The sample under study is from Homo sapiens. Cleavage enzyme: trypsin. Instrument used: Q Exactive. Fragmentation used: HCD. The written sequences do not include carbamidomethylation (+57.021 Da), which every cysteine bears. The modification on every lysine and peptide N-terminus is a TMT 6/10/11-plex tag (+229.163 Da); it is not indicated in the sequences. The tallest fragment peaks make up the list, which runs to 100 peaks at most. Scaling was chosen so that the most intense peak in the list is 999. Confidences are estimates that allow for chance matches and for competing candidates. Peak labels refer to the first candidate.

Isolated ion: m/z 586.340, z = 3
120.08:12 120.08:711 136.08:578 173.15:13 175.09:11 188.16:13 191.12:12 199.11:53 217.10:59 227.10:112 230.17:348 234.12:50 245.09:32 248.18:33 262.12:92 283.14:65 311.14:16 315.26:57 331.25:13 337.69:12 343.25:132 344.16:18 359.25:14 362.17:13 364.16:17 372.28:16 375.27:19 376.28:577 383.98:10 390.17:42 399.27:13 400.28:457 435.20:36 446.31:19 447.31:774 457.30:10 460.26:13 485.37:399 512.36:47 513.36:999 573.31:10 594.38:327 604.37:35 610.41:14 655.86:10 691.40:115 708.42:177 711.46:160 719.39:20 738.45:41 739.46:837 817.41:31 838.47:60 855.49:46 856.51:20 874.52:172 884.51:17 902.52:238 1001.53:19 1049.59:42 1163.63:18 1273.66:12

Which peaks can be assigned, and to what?
* 376.28 = y1
* 447.31 = y2
* 594.38 = y3
* 708.42 = y4
* 855.49 = y5
* 343.25 = b1
* 400.28 = b2
* 513.36 = b3
* 610.41 = b4
* 739.46 = b5
* 902.52 = b6
* 1049.59 = b7
* 1163.63 = b8
* 359.25 = y1-NH3
* 691.40 = y4-NH3
* 838.47 = y5-NH3
* 1001.53 = y6-NH3
* 884.51 = b6-H2O
* 315.26 = a1
* 372.28 = a2
* 485.37 = a3
* 711.46 = a5
* 874.52 = a6
* 199.11 = internal PE-CO
* 227.10 = internal PE
* 234.12 = internal FN-CO
* 262.12 = internal FN
* 283.14 = internal YF-CO
* 311.14 = internal YF
* 390.17 = internal PEY
* 120.08 = F immonium
* 136.08 = Y immonium
* 230.17 = intact tag

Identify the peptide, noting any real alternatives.
LGIPEYFNFAK (prob. 99%)